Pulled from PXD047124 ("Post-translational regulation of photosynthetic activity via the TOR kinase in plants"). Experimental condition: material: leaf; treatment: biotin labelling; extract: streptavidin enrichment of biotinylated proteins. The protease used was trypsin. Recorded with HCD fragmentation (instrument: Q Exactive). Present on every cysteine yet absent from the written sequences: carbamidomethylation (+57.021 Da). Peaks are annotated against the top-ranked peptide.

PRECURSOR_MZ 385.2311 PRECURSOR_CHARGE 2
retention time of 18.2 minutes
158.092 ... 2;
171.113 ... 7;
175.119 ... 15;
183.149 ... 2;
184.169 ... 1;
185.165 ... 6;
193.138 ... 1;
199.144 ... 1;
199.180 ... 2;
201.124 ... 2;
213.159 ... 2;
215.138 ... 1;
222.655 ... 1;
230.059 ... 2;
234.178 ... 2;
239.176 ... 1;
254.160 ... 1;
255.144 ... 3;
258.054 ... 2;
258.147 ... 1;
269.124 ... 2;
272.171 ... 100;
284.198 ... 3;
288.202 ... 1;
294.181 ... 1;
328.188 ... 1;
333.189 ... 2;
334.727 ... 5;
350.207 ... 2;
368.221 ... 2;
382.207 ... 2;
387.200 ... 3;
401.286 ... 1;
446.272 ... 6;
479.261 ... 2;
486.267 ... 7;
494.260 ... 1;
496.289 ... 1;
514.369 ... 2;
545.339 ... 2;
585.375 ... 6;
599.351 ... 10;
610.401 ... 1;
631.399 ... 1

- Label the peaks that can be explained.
  175.119 (y1), 272.171 (y2), 387.200 (y3), 486.267 (y4), 599.351 (y5), 171.113 (b2), 284.198 (b3), 158.092 (y1-17), 254.160 (y2-18), 255.144 (y2-17), 185.165 (int. IV-28), 213.159 (int. IV), 328.188 (int. IVD)

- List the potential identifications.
  GLIVDPR
Estimated confidence: 99%
Likely also present: KVPGNLVISAR (3+), giving 333.189 (y3), 446.272 (y4), 496.289 (b5), 545.339 (y5)